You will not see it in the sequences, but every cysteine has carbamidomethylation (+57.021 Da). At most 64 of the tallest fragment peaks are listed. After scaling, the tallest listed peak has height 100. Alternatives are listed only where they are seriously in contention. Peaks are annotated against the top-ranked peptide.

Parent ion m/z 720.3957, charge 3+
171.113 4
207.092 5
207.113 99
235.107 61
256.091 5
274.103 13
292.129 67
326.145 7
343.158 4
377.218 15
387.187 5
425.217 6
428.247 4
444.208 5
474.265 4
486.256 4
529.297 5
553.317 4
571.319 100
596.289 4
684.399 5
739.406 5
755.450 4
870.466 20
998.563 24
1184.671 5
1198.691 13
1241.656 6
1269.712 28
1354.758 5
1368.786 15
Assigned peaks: 474.265 = y5+ | 571.319 = y6+ +P | 684.399 = y7+ +I | 755.450 = y8+ +A | 870.466 = y9+ +D | 998.563 = y10+ +K | 1198.691 = y12+ +TV | 1269.712 = y13+ +A | 1368.786 = y14+ +V | 235.107 = b2+ +YA | 292.129 = b3+ +G | 207.113 = a2+ | 171.113 = int(GL) | 256.091 = int(GDT-H2O) | 274.103 = int(GDT) | 326.145 = int(PGGN) | 343.158 = int(GLGD) | 387.187 = int(LGDT) | 428.247 = int(KDAI)
Putative peptide: YAGLGDTIVATVKDAIPGGNVK
Probability correct: 0.99
Alternative assignments: none
Molecular formula: C96H159N25O31
Monoisotopic mass: 2158.1634 Da
Bond coverage: 11 of 21
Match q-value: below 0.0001
Source protein: 50S ribosomal protein L14 (rplN, A0ACD4B3V3)
Measured neutral mass: 2158.165 Da

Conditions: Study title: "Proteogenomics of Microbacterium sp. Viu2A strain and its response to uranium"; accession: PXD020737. Sample origin: Microbacterium sp. Sample details: strain: Viu2A. The digestion used trypsin. Recorded on Q Exactive HF.